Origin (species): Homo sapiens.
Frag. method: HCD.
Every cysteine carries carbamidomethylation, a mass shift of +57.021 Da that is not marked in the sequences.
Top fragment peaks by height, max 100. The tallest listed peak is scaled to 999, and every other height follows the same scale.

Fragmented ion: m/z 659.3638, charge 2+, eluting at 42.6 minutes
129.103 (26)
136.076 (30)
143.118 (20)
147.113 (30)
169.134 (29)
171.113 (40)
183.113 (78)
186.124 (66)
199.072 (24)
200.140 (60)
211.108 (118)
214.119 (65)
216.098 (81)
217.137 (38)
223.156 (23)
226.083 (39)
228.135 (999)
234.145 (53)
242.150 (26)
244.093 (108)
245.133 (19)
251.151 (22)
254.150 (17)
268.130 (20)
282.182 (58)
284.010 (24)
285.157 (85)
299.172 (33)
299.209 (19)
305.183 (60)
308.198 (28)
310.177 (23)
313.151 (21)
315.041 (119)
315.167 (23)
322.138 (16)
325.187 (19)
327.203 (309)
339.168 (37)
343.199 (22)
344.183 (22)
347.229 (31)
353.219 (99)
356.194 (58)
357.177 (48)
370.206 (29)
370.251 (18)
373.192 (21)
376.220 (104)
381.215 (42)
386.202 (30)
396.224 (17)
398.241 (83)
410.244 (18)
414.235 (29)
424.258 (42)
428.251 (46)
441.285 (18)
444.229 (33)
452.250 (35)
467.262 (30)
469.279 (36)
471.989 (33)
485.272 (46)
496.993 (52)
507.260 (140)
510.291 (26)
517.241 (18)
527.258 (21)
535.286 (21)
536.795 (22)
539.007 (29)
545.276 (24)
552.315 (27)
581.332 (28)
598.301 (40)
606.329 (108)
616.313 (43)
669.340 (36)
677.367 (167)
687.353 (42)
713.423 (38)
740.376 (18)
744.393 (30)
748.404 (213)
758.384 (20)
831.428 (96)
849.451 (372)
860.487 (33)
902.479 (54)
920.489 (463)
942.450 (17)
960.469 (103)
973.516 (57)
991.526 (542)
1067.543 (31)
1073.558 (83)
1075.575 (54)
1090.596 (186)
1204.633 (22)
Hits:
1. LNVAATAAVMAASK (near certain, 99%)
Molecular formula: C56H100N16O18S; Backbone bonds with an ion: 13 of 13; Source protein: Receptor expression-enhancing protein 1 (REEP1, Q9H902); Neutral mass: 1316.713 Da; Stretches of unproven order: none
Ion assignments: y1-H2O 129.103 | VA-CO internal 143.118 | y1 147.113 | VA internal 171.113 | NV-CO internal 186.124 | a2 200.140 | b2-NH3 211.108 | NV internal 214.119 | b2 228.135 | y2 234.145 | VAA internal 242.150 | NVA internal 285.157 | a3 299.209 | y3 305.183 | b3-NH3 310.177 | AATA internal 315.167 | b3 327.203 | VAAT internal 343.199 | NVAA internal 356.194 | AAVM internal 373.192 | y4 376.220 | b4-NH3 381.215 | b4 398.241 | a5 441.285 | b5-NH3 452.250 | b5 469.279 | y5 507.260 | y12-H2O++ 536.795 | b6-H2O 552.315 | y6 606.329 | y7 677.367 | y8 748.404 | y9 849.451 | y10-H2O 902.479 | y10 920.489 | y11-H2O 973.516 | y11 991.526 | y12 1090.596 | y13 1204.633